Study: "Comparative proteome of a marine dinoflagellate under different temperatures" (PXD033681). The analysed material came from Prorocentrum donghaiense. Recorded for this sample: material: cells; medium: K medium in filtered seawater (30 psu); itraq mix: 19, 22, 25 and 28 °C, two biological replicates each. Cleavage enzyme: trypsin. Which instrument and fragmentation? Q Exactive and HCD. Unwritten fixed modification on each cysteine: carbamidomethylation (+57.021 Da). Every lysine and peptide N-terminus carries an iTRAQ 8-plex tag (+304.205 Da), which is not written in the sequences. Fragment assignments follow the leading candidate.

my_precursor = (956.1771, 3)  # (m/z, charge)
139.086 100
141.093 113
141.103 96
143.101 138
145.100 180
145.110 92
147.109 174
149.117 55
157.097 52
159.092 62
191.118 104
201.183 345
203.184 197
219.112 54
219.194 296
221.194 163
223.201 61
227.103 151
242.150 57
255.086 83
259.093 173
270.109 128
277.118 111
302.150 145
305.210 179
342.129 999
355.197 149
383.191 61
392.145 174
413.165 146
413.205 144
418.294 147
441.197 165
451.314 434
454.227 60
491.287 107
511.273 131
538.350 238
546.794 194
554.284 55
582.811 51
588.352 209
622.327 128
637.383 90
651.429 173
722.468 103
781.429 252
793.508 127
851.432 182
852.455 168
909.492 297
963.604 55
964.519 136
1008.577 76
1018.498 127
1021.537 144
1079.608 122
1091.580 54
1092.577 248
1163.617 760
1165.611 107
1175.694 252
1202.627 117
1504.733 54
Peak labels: y1+ +K = 451.314; y3+ +GE = 637.383; y5+ +GS = 781.429; y7+ +GA = 909.492; y8+ +V = 1008.577; y9+ +A = 1079.608; y15++ = 852.455; b1+ +W = 491.287; b2+ +M = 622.327; b5+ +TGA = 851.432; b6+ +L = 964.519; b7+ +G = 1021.537; b8+ +A = 1092.577; b9+ +A = 1163.617; b12+ +PED = 1504.733; internal GAL = 242.150; internal PED = 342.129; internal APED = 413.165; internal PEDV = 441.197; immonium W = 159.092; whole tag = 305.210
Ranked matches:
1. WMTGALGAAPEDVLAAVGAGSGEK, probability 0.99
Chemical formula: C112[13C]14H204N32[15N]2O39S
Theoretical neutral mass: 2865.5156 Da
Matched intensity: 46%
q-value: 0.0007
Protein: Nitroreductase domain-containing protein (PCOR1329_LOCUS40167, A0ABN9TM71)
Precursor neutral mass: 2865.509 Da